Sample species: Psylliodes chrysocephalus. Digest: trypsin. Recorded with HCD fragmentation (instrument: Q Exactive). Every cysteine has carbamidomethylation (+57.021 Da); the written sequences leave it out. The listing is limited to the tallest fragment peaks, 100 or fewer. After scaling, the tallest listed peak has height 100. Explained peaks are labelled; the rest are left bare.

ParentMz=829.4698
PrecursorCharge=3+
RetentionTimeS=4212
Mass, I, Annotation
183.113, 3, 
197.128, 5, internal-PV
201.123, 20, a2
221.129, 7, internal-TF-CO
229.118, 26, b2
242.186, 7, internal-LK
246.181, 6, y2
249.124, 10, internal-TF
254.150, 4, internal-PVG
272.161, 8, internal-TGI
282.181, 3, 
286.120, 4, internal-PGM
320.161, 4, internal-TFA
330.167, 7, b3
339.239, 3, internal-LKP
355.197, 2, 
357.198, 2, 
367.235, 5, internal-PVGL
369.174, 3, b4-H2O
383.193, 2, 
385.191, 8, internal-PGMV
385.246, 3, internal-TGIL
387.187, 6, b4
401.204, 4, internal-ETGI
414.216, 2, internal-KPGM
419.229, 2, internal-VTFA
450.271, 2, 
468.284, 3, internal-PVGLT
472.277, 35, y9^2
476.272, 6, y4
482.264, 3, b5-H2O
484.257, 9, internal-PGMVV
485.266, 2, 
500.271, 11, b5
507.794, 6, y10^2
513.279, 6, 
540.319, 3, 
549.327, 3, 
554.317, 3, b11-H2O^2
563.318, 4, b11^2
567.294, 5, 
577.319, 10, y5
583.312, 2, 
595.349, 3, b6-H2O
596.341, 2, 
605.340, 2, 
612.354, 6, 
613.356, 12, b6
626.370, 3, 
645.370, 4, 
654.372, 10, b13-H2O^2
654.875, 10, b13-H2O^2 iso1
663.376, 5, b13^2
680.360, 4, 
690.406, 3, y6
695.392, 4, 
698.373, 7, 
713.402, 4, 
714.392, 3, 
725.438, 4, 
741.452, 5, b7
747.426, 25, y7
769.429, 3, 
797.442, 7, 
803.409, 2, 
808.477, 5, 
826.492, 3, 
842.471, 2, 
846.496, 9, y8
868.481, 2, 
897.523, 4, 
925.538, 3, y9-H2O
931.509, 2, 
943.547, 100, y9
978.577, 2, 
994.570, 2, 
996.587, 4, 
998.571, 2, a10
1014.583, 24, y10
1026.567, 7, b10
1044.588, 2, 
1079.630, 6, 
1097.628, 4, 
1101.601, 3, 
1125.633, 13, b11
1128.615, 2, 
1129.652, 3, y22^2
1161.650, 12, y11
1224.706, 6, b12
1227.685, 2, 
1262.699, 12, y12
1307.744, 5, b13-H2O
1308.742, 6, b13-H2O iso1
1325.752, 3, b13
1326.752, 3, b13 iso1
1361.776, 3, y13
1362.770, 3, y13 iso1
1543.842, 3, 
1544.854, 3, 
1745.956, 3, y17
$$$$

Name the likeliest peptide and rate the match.
VETGILKPGMVVTFAPVGLTTEVK 0.99

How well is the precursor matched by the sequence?
Expected m/z 829.4695; deviation +0.4 ppm.